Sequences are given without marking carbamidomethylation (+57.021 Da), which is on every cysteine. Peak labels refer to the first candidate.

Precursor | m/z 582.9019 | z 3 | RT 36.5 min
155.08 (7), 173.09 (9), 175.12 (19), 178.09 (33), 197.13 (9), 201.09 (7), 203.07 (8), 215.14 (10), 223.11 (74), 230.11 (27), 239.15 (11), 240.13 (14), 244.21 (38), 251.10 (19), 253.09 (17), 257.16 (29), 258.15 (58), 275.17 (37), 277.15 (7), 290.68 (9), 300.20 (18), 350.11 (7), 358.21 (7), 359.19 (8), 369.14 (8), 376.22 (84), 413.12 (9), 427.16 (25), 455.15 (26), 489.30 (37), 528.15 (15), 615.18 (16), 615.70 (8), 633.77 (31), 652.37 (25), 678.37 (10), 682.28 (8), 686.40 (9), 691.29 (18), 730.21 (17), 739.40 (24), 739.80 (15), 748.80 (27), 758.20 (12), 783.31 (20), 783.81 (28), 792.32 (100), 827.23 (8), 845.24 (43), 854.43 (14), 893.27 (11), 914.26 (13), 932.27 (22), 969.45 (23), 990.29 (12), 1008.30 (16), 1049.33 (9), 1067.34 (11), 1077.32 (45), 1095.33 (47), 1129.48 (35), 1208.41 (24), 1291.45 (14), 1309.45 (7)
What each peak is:
| m/z | ion |
|---|---|
| 275.17 | y2 +QK |
| 376.22 | y3 +T |
| 489.30 | y4 +L |
| 652.37 | y5 +Y |
| 739.40 | y6 +S |
| 854.43 | y7 +D |
| 969.45 | y8 +D |
| 1129.48 | y9 +C |
| 633.77 | y10^2 +H |
| 691.29 | y11^2 +D |
| 748.80 | y12^2 +D |
| 792.32 | y13^2 +S |
| 251.10 | b2 +YS |
| 893.27 | b7 |
| 1008.30 | b8 +D |
| 1095.33 | b9 +S |
| 257.16 | y2-H2O |
| 258.15 | y2-NH3 |
| 358.21 | y3-H2O |
| 359.19 | y3-NH3 |
| 682.28 | y11-H2O^2 |
| 739.80 | y12-H2O^2 |
| 783.31 | y13-H2O^2 |
| 783.81 | y13-NH3^2 |
| 990.29 | b8-H2O |
| 1077.32 | b9-H2O |
| 223.11 | a2 |
| 1067.34 | a9 |
| 197.13 | int(LT-H2O) |
| 203.07 | int(SD) |
| 215.14 | int(LT) |
| 230.11 | int(TQ) |
| 253.09 | int(DH) |
| 277.15 | int(YL) |
| 413.12 | int(DHC) |
| 455.15 | int(SDDH) |
| 528.15 | int(DDHC) |
Sequence: YSDDHCDDSYLTQK - very strong, 99%
Mods: only the fixed ones; Molecular formula: C72H103N19O30S; Precursor error: -0.0 ppm; Matched intensity: 70%; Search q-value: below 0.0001; Protein: Uncharacterized protein (EHI_104740, C4LZ82)

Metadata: Sample origin: Entamoeba histolytica HM-1:IMSS. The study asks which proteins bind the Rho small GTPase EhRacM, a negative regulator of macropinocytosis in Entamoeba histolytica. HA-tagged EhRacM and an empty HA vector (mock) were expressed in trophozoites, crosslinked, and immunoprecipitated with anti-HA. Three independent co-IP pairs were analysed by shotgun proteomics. Recorded for this sample: strain: HM-1:IMSS; material: trophozoites; genotype: HA-EhRacM overexpression; treatment: DSP crosslinking; medium: BIS medium; extract: anti-HA co-immunoprecipitation eluate. The proteins were cleaved with trypsin. What were the spectra measured on? Orbitrap Fusion Lumos.